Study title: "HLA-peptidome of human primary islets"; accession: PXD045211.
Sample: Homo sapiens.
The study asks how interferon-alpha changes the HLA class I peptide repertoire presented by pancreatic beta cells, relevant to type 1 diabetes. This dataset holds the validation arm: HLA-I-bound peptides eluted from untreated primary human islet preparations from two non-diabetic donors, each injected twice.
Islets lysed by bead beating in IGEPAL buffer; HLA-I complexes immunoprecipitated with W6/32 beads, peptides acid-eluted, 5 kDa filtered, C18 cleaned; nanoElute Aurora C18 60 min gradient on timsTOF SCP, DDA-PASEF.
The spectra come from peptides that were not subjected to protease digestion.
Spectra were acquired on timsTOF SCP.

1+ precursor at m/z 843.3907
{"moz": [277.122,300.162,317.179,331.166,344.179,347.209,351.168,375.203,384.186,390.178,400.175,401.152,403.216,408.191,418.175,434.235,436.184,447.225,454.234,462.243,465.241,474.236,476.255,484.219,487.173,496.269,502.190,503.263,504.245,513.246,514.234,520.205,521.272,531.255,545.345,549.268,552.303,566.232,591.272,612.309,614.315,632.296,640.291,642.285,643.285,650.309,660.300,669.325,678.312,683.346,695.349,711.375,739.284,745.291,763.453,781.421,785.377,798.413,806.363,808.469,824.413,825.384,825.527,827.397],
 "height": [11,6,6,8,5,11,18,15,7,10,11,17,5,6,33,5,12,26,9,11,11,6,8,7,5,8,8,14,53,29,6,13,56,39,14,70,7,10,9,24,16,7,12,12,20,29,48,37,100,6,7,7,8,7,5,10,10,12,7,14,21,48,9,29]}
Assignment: SSGFGLEF
Match confidence: almost certain, 99%
Monoisotopic mass: 842.3810 Da
Mass error: +2.8 ppm
Observed mass: 842.383 Da
Order taken from the database: none
Peaks accounted for:
ion	m/z
b7	678.312
b6	549.268
a6	521.272
b7-H2O	660.300
parent-H2O	825.384
b6-H2O	531.255
y6	669.325
b5-H2O	418.175
a7	650.309
y4-H2O	447.225
y5	612.309
internal-GFGL	375.203
b5	436.184
y4	465.241
y2-H2O	277.122
a5	408.191
internal-GLE	300.162